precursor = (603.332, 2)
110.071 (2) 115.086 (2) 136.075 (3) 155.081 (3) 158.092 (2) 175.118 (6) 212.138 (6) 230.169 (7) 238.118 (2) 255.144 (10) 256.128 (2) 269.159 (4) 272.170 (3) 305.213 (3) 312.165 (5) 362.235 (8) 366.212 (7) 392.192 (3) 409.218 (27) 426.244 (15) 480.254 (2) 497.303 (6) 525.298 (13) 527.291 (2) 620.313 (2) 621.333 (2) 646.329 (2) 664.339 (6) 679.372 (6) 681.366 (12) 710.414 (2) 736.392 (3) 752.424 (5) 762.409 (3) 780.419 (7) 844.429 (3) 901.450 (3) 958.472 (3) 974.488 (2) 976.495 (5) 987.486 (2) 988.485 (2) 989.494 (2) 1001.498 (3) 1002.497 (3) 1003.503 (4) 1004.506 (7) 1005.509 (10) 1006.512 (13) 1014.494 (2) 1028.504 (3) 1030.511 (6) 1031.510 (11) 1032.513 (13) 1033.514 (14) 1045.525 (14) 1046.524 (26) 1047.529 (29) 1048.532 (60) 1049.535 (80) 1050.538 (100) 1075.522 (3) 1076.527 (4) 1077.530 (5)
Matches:
* [TMTpro]-GYPGTPGPR [almost certain, 99%]
Modifications: a TMTpro tag on the N-terminus | Elemental formula: C48[13C]7H85N13[15N]2O15 | Monoisotopic mass: 1204.6525 Da | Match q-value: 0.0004
Identified fragments: imm. Y at 136.075, y(1)-NH3 at 158.092, y(1) at 175.118, int. PGT-H2O at 238.118, y(2)-NH3 at 255.144, int. PGT at 256.128, y(2) at 272.170, tag ion at 305.213, y(3)-NH3 at 312.165, b(1) at 362.235, y(4)-NH3 at 409.218, y(4) at 426.244, a(2) at 497.303, b(2) at 525.298, y(5) at 527.291, y(7)-NH3 at 664.339, b(4) at 679.372, y(7) at 681.366, a(5) at 752.424, b(5)-H2O at 762.409, b(5) at 780.419, y(8) at 844.429

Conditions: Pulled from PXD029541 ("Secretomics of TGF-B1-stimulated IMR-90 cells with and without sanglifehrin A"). The sample derives from Homo sapiens. The sample: strain: IMR-90; material: lung fibroblast culture supernatant (secretome); method: TMT multiplexed, Orbitrap Fusion Lumos; extract: tryptic peptides. Proteins were digested with trypsin.